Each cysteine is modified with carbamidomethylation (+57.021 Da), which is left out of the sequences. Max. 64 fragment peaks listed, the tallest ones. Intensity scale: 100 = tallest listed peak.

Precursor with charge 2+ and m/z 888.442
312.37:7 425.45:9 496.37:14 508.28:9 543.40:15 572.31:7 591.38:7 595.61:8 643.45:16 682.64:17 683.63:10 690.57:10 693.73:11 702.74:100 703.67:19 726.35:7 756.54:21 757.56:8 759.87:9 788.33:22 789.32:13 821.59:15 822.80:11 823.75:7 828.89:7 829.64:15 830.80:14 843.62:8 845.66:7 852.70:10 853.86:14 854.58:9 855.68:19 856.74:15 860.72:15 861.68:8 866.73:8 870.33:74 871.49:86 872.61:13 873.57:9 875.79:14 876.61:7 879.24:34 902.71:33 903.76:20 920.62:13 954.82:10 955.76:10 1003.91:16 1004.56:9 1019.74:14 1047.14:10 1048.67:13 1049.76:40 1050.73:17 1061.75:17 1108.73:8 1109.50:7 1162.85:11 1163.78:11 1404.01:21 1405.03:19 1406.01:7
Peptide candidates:
#1 EAGN(deam)PGSLFGYSVALHR - tentative
#2 EAGNPGSLFGYSVALHR via the M+1 peak - speculative
The 1 Da shift has two readings: isotope or deamidation.
Observed mass: 1774.869 Da
Peak identities (first sequence): y2 = 312.37, y3 = 425.45, y4 = 496.37, y5 = 595.61, y6 = 682.64, y13^2 = 702.74, y7 = 845.66, precursor-18^2 = 879.24, y8 = 902.71, y8 M+1 = 903.76, y9 = 1049.76, y9 M+1 = 1050.73, y10 = 1162.85, y13 = 1404.01, y13 M+1 = 1405.03

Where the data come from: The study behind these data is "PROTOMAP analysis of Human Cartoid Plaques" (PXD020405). Derived from Homo sapiens. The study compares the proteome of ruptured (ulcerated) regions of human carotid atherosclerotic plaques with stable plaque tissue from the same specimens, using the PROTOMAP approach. Protein digestion was performed with trypsin. Fragmentation was carried out by CID. Fragment m/z values are accurate only to about 0.5.